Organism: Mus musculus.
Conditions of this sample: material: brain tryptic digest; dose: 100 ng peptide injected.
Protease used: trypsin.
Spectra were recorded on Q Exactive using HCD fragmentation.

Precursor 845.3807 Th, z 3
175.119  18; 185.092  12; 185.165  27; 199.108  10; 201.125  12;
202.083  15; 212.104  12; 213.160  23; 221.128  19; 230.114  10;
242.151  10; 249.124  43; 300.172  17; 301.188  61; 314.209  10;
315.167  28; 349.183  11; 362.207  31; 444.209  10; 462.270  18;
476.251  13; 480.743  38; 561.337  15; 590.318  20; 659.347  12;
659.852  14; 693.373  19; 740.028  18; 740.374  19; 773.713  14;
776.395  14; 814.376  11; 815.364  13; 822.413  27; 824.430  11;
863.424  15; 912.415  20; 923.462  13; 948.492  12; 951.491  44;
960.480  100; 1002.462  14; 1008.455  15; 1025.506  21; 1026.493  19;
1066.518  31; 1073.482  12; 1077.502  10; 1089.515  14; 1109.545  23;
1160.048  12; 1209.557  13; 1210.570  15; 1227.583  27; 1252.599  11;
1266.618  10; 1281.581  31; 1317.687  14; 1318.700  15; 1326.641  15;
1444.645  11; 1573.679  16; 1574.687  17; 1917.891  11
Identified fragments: internal-SLQD at 444.209, y8 2+ at 480.743, y5 at 590.318, b5 at 693.373, y6 at 776.395, b6 at 822.413, y7 at 863.424, b7 at 923.462, y8 at 960.480, y9 at 1089.515, y10 at 1252.599, b10 at 1281.581, b11 at 1444.645, b12 at 1573.679, b12 isotope at 1574.687
Proposed peptides:
- FREFLETQDDYEPSWSLQDK with an M+1 precursor 90%
Elemental formula: C114H161N27O39 | Calculated monoisotopic mass: 2532.1445 Da | Intensity explained: 29% | Bond coverage: 9 of 19 | From protein: ADP-ribosylation factor GTPase-activating protein 1 (Arfgap1, Q9EPJ9) | Residues: 83-102